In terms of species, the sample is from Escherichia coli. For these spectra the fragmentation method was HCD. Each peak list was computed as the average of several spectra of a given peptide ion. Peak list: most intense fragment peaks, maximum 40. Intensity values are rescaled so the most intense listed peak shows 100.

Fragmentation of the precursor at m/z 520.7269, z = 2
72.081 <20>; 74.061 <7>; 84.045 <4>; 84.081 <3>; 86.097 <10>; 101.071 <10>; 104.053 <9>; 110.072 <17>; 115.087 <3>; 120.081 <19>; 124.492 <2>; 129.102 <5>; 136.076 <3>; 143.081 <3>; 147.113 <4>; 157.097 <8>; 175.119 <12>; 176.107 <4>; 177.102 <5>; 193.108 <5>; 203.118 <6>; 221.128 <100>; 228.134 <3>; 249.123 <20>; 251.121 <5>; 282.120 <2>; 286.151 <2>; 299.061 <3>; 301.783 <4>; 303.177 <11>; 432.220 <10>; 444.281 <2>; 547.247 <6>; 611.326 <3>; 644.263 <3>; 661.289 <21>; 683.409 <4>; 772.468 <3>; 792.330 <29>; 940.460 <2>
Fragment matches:
mz,ion
175.12,y1 +R
303.18,y2 +Q
432.22,y3 +E
547.25,y4 +D
661.29,y5 +N
792.33,y6 +M
249.12,b2 +TF
286.15,y2-NH3
644.26,y5-NH3
74.06,a1
221.13,a2
84.05,imm. E-H2O
101.07,imm. Q
104.05,imm. M
120.08,imm. F
Top candidate: TFMNDEQR
Est. probability: 99%
Modifications: none; Molecular formula: C42H65N13O16S; Calculated monoisotopic mass: 1039.4393 Da; Explained intensity: 67%; Bonds covered: 6 of 7; Source protein: Ribosomal RNA large subunit methyltransferase F (rlmF, P75782)